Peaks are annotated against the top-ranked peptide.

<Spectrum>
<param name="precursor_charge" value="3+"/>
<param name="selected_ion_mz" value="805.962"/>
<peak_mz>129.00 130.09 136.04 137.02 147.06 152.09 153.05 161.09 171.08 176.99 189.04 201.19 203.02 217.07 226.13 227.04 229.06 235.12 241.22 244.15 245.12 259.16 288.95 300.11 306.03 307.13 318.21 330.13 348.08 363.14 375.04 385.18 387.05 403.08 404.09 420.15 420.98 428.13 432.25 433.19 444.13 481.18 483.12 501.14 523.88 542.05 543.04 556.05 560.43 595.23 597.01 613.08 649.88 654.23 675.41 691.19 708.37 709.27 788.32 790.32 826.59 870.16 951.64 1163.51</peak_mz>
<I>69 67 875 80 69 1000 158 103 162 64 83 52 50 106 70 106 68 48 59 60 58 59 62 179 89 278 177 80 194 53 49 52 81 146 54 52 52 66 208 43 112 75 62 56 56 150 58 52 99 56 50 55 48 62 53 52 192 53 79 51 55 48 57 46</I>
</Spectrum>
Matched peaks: 136.04 (imm. Y) | 147.06 (y1) | 161.09 (a2) | 171.08 (b2-H2O) | 189.04 (b2) | 259.16 (y2-NH3) | 300.11 (b3-H2O) | 318.21 (b3) | 330.13 (y5^2) | 363.14 (y3) | 387.05 (y6^2) | 432.25 (y4-H3PO4) | 433.19 (y4-H3PO4 iso1) | 560.43 (y5-H3PO4) | 675.41 (y6-H3PO4) | 790.32 (y7-H3PO4) | 826.59 (y14-H3PO4^2) | 951.64 (y16-H3PO4^2) | 1163.51 (y10-H3PO4)
Peptide: TSEVYSDDEEEEDDDKS[Phospho]SEK (confidence 0.90); TSEVYSDDEEEEDDDKSS[Phospho]EK (confidence 0.10)
Positional isomers that this scan does not fully resolve.
Formula: C92H139N22O52P; Calculated monoisotopic mass: 2414.8646 Da; Bonds covered: 6 of 19; Protein match: RNA polymerase-associated protein RTF1 homolog (Rtf1, A2AQ19); Taxon: Mus musculus; Order not shown by the fragments: T1-S2, V4-D14, K16-S17, S18-E19

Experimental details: Source organism: Mus musculus. MS/MS acquired on Orbitrap Fusion Lumos. Expect fragment mass errors of up to 0.5 m/z.